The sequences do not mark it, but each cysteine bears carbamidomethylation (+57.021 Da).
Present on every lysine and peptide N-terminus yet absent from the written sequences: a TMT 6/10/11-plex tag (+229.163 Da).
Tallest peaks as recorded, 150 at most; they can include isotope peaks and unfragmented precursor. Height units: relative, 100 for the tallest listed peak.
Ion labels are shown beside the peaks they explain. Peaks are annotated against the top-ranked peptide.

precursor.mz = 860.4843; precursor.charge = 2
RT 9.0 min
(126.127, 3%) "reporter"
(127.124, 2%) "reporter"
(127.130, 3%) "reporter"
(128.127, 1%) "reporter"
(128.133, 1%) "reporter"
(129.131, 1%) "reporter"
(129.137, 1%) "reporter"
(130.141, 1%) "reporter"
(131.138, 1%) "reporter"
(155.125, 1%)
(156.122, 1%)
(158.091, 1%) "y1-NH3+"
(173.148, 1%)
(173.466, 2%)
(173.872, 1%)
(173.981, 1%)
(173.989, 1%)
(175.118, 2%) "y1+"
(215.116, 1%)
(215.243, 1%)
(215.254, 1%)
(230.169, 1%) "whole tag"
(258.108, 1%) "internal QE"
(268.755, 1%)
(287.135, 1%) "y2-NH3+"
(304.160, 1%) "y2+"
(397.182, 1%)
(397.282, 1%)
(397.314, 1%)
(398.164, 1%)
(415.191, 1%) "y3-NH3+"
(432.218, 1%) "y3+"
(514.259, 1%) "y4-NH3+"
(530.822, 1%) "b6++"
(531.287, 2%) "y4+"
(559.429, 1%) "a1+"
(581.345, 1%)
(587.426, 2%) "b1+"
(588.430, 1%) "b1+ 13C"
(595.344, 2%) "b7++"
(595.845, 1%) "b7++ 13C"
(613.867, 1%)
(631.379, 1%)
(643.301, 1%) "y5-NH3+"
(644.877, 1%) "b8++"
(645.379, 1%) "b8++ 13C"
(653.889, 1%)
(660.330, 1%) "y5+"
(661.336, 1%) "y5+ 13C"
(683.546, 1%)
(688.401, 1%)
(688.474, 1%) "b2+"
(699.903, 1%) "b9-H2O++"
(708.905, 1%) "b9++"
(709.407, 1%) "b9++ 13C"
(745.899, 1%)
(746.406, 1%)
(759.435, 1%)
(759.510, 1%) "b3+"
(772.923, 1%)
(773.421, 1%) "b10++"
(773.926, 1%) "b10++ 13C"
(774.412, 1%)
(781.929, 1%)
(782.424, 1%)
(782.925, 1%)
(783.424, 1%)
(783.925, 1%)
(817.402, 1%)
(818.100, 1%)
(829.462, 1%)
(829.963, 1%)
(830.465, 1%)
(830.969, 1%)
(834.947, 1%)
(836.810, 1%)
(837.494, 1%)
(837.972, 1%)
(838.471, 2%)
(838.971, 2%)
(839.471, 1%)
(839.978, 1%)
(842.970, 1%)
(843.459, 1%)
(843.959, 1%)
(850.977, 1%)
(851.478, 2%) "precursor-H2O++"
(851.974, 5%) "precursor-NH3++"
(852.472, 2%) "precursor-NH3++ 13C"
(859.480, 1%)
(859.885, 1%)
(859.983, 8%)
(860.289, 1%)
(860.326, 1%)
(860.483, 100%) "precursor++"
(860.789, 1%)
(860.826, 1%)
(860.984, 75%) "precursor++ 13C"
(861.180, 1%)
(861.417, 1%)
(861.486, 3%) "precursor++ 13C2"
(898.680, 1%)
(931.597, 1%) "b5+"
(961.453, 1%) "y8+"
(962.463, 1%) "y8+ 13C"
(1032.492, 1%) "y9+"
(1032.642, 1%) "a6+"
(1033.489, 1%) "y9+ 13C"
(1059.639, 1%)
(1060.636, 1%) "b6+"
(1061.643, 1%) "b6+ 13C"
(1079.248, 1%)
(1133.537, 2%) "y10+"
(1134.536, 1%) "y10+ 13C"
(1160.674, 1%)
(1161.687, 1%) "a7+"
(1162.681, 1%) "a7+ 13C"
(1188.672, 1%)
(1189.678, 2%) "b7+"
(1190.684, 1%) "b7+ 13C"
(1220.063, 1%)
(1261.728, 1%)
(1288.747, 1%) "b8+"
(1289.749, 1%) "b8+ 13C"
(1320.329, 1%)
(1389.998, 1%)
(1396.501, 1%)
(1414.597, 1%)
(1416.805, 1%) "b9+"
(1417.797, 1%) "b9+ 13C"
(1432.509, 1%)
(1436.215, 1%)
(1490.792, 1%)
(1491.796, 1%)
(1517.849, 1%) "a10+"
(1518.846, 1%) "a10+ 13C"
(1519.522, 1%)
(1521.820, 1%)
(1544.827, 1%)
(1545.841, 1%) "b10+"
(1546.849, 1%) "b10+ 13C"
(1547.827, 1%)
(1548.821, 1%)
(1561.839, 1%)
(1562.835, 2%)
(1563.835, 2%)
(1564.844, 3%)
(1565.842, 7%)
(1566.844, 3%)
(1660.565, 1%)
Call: KTATAEEVQER, 0.99
Molecular formula: C67[13C]8H128N18[15N]2O25
Explained intensity: 81%
Bonds covered: 9 of 10
Species: Chaetomium thermophilum
Precursor neutral mass: 1718.954 Da

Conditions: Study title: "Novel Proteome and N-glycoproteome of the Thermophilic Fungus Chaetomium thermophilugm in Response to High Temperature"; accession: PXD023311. The sample originates from Thermochaetoides thermophila. Experimental condition: strain: CGMCC 3.17990; material: mycelium; medium: CCM medium; time: 3 days growth; temperature: 30, 50 and 55 °C mixed in one TMT set; fraction: 7. Digestion of the proteins employed trypsin. Acquired on Q Exactive Plus with HCD.